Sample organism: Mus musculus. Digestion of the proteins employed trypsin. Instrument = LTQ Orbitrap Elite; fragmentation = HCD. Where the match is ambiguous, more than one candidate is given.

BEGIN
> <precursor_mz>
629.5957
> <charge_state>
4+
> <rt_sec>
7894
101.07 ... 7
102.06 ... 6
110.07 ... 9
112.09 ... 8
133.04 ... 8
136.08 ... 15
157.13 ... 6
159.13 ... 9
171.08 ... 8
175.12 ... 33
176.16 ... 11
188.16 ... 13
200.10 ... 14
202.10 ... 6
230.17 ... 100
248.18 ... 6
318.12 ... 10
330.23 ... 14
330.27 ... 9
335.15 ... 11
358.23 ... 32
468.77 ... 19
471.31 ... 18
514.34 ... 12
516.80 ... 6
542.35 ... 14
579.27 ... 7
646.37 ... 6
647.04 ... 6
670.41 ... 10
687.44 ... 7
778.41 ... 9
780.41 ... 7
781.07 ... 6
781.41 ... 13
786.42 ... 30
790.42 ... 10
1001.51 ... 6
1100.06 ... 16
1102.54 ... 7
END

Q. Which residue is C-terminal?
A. Arginine, written R.

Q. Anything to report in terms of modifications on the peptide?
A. Yes. Modification(s): a TMT 6/10/11-plex tag on the N-terminus, a TMT 6/10/11-plex tag on K5, carbamidomethylation on C8, a TMT 6/10/11-plex tag on K10 and carbamidomethylation on C13.

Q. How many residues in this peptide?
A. 14 amino acid residues.

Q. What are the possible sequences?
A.
1. (tmt)-QLAQK(tmt)YNC(cam)DK(tmt)MIC(cam)R - confident

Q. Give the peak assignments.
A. [(175.12, "y1"), (335.15, "y2"), (579.27, "y4"), (468.77, "y5²⁺"), (358.23, "b1"), (471.31, "b2"), (542.35, "b3"), (670.41, "b4"), (514.34, "b5²⁺"), (790.42, "b9²⁺"), (646.37, "b10³⁺"), (318.12, "y2-NH3"), (781.41, "b9-H2O²⁺"), (330.23, "a1"), (200.10, "int(AQ)"), (101.07, "imm(Q)"), (112.09, "imm(R-NH3)"), (133.04, "imm(C(cam))"), (136.08, "imm(Y)"), (230.17, "whole tag")]

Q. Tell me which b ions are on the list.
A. b1, b2, b3, b4, b5, b9 and b10.

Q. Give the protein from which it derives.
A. Ubiquitin-ribosomal protein eL40 fusion protein (Uba52, P62984), residues 84 to 97 (other genes whose proteins hold it: 1).